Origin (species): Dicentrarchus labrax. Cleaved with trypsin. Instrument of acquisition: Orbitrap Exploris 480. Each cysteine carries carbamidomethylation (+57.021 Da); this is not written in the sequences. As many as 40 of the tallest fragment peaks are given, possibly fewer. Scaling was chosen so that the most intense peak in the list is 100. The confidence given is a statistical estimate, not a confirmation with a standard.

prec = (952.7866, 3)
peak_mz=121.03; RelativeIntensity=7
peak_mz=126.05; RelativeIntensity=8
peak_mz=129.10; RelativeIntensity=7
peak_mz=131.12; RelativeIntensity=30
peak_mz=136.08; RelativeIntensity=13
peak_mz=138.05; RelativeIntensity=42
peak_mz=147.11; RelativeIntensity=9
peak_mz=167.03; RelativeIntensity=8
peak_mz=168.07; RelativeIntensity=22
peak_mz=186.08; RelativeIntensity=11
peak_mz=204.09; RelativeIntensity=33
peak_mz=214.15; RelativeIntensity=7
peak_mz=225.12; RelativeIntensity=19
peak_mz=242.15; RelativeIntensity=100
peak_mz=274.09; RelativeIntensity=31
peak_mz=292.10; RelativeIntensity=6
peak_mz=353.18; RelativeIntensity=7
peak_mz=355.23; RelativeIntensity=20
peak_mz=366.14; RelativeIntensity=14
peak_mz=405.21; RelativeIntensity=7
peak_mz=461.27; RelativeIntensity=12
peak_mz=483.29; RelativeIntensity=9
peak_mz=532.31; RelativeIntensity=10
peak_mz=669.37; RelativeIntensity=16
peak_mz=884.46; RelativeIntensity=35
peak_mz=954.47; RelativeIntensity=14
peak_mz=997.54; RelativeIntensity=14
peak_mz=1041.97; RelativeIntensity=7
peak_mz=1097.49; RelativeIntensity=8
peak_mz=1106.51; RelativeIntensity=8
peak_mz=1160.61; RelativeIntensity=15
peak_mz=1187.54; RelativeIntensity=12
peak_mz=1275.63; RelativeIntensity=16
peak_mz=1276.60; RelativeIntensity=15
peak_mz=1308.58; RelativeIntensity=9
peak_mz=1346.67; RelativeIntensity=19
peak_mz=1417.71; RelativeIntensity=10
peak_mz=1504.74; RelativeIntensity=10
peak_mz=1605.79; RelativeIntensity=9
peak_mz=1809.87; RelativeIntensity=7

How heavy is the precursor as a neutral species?
It comes to 2855.338 Da, via (m/z − 1.00728) × 3.

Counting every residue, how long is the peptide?
Peptide length = 25 residues.

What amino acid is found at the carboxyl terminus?
Lysine, K.

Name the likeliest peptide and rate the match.
LQLQYQENSM[Oxidation]TSAADYISQHASQVK (99%)

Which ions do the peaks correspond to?
147.11 (y1+); 461.27 (y4+); 532.31 (y5+); 669.37 (y6+); 884.46 (y8+); 997.54 (y9+); 1160.61 (y10+); 1275.63 (y11+); 1346.67 (y12+); 1417.71 (y13+); 1504.74 (y14+); 1605.79 (y15+); 1041.97 (y19++); 1187.54 (y21++); 242.15 (b2+); 355.23 (b3+); 483.29 (b4+); 129.10 (y1-H2O+); 1097.49 (y20-NH3++); 225.12 (b2-NH3+); 214.15 (a2+); 405.21 (internal-LQY); 136.08 (Imm-Y)

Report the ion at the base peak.
The peak at m/z 242.15 belongs to b2+, i.e. the first 2 residues (LQ), charge 1+.